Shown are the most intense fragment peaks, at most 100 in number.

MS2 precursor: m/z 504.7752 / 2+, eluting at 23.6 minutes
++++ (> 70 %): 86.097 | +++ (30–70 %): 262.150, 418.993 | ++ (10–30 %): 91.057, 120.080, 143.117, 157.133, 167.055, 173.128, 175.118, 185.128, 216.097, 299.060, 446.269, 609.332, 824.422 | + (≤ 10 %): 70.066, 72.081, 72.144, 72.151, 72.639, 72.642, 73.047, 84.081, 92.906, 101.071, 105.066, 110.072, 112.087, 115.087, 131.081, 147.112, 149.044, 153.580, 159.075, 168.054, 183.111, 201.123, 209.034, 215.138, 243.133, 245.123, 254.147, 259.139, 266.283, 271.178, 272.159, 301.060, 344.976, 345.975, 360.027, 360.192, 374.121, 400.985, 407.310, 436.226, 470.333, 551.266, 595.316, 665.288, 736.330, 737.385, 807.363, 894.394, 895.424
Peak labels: 175.12 = y1 +R, 446.27 = y4 +AVT, 609.33 = y5 +Y, 737.39 = y6 +Q, 824.42 = y7 +S, 185.13 = b2 +LA, 272.16 = b3 +S, 259.14 = y2-NH3, 360.19 = y6-H2O++, 254.15 = b3-H2O, 157.13 = a2, 72.08 = imm. V, 86.10 = imm. L/I, 101.07 = imm. Q, 112.09 = imm. R-NH3
Possible peptides: {"LASQYAVTR": 0.99}
Mods: none
Monoisotopic mass: 1007.5400 Da
Error: -4.1 ppm
Share of listed intensity explained: 38%
Protein: histidine kinase (NITMOv2_4074, A0A0K2GHM6)
Location: 478-486
Order not shown by the fragments: L1-A2, A6-T8

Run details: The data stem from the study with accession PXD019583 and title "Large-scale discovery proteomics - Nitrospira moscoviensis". Sample from Nitrospira moscoviensis. The sample: run type: fraction series; strain: M-1; genome: NZ_CP011801.1; material: cells; medium: NOB mineral salts medium with nitrite; setting: membrane bioreactor, steady state; extract: soluble protein fraction, high pH reversed-phase fractionated; fraction: high pH fraction 8. Digestion was done with trypsin. The mass spectrometer used for acquisition was Q Exactive.